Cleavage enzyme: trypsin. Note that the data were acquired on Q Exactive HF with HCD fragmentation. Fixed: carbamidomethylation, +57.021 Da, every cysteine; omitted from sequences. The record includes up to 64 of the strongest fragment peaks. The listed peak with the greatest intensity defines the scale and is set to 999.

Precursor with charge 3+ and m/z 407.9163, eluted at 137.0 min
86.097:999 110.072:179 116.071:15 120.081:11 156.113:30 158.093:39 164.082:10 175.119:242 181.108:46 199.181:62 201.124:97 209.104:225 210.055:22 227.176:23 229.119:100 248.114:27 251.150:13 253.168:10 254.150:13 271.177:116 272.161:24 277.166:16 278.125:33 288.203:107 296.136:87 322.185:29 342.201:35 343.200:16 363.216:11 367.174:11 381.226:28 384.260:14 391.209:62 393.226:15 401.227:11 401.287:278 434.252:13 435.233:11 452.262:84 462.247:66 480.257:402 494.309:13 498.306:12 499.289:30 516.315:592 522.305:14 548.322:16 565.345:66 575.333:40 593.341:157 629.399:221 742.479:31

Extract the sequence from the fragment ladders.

The uncharged mass of the precursor at m/z 407.9163 (3+) is 1220.727 Da.

With water plus a proton (19.018) as the starting point, the y ladder from the C-terminus reads:
y1 175.119: +156.101 = R
y2 288.203: +113.084 = L/I
y3 401.287: +113.084 = L/I
y4 516.315: +115.028 = D
y5 629.399: +113.084 = L/I
y6 742.479: +113.080 = L/I
From the final y ion to the full peptide (MH+): 479.26 = residues left unassigned

Reading from the N-terminal end, the b series starts at a proton (1.007):
b2 209.104: +208.097 = a mass that would fit A + H
b3 296.136: +87.032 = S
b5 480.257: +184.121 = a mass that would fit A + L/I
b6 593.341: +113.084 = L/I

These steps get as far as <gap 208.097>S<gap 184.121>LLDLLR, leaving the gaps open. Leu and Ile weigh the same, so both are written L.

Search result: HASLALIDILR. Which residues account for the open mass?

The gap of 208.097 is HA, calculated 208.096.
The gap of 184.121 is LA, calculated 184.121.
Calculated mass 1220.724 Da; observed 1220.727 Da.

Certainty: confident, 99%
Fragment ions: 86.097 [immonium L/I], 110.072 [immonium H], 158.093 [y1-NH3], 175.119 [y1], 181.108 [a2], 199.181 [internal-LI-CO], 201.124 [internal-SL], 209.104 [b2], 227.176 [internal-LI], 229.119 [internal-ID], 254.150 [internal-ASL-H2O], 271.177 [y2-NH3], 272.161 [internal-ASL], 278.125 [b3-H2O], 288.203 [y2], 296.136 [b3], 342.201 [internal-LID], 343.200 [internal-ASLA], 384.260 [y3-NH3], 391.209 [b4-H2O], 401.287 [y3], 452.262 [a5], 462.247 [b5-H2O], 480.257 [b5], 498.306 [y4-H2O], 499.289 [y4-NH3], 516.315 [y4], 565.345 [a6], 575.333 [b6-H2O], 593.341 [b6], 629.399 [y5], 742.479 [y6]